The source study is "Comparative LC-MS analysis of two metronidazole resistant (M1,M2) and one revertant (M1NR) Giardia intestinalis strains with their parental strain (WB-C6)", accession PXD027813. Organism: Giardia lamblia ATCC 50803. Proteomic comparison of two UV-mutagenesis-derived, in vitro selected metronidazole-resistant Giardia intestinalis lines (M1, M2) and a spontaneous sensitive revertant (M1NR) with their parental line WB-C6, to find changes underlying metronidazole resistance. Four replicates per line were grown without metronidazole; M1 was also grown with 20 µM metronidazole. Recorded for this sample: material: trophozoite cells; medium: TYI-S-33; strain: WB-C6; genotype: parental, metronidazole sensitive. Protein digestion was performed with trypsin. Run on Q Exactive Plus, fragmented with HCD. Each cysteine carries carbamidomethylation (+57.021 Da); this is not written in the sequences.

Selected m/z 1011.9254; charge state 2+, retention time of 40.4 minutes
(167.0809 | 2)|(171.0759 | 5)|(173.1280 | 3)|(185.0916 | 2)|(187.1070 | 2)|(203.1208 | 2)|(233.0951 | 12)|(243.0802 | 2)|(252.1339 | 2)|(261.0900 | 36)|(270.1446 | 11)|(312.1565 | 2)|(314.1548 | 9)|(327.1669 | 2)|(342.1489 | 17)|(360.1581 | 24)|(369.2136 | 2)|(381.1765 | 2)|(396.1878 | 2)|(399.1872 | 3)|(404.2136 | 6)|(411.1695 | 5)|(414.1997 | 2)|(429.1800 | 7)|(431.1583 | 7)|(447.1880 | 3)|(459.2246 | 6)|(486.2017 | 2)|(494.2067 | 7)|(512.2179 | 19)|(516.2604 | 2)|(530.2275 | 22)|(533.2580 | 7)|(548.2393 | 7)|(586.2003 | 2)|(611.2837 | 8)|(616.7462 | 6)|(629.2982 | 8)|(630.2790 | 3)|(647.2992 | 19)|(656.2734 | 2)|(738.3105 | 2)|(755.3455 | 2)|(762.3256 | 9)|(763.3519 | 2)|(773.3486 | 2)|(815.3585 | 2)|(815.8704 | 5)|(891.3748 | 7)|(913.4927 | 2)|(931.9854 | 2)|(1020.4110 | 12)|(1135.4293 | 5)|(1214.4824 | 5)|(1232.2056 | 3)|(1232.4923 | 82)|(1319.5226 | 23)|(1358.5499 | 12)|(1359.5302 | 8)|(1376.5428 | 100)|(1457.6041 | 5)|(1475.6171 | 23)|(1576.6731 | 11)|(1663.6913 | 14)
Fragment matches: {"y3": 404.21, "y4": 533.26, "y6": 762.33, "y7": 891.37, "y8": 1020.41, "y9": 1135.43, "y10": 1232.49, "y10++": 616.75, "y11": 1319.52, "y13": 1475.62, "y13++": 738.31, "y14": 1576.67, "y15": 1663.69, "b2": 261.09, "b3": 360.16, "b4": 447.19, "b5": 548.24, "b6": 647.30, "b13": 1376.54, "y5-NH3": 630.28, "y10-H2O": 1214.48, "y12-NH3": 1359.53, "y13-H2O": 1457.60, "b2-H2O": 243.08, "b3-H2O": 342.15, "b4-H2O": 429.18, "b5-H2O": 530.23, "b6-H2O": 629.30, "b8-H2O": 773.35, "b13-H2O": 1358.55, "a2": 233.10, "int SP-H2O": 167.08, "int SP": 185.09, "int VS": 187.11, "int PDEED": 586.20}
Peptide: EMVSTVGSPDEEDNEQEK - 0.99
Mods: none | Monoisotopic mass: 2021.8372 Da | Backbone bonds with an ion: 14 of 17 | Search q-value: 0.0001 | From protein: Intraflagellar transport protein 81 (GL50803_0015428, A8B296) | Order not fixed by the main ion series: E1-M2, Q16-K18